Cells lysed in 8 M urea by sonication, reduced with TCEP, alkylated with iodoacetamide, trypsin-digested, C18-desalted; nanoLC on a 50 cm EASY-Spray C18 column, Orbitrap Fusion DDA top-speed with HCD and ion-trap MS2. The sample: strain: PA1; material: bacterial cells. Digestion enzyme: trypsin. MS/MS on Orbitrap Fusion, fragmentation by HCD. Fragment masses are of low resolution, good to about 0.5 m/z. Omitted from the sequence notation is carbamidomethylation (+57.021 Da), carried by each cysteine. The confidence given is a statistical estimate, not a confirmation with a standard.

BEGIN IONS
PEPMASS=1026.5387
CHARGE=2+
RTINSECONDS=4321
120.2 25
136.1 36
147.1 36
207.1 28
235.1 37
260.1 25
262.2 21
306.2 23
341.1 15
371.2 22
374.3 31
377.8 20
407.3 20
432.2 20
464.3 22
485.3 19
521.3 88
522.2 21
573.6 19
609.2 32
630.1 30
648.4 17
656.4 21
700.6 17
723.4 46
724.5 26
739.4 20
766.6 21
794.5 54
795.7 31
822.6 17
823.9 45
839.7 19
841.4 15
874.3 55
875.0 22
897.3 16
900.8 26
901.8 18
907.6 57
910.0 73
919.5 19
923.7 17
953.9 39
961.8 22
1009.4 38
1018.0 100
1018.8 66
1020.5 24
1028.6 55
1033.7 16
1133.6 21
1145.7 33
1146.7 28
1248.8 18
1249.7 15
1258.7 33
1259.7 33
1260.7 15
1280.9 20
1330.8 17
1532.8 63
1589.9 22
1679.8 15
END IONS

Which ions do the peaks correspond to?
521.3 y4, 907.6 y8, 874.3 y16(2+), 794.5 y7, 723.4 y6, 823.9 y15(2+), 235.1 b2, 136.1 imm Y, 147.1 y1, 1145.7 b11, 1258.7 b12, 374.3 y3, 795.7 y7+i, 630.1 b12(2+), 207.1 a2, 1146.7 b11+i, 724.5 y6+i, 260.1 y2, 120.2 imm F, 1020.5 y9, 306.2 b3, 464.3 b5, 1133.6 y10, 522.2 y4+i, 766.6 b15(2+), 407.3 b4, 573.6 b11(2+), 919.5 b9, 1248.8 y11, 648.4 a7, 897.3 b17(2+), 1249.7 y11+i

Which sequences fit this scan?
AYATGPDKDLLLASDFNIK (0.99)

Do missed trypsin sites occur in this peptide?
The peptide has 1, after K8.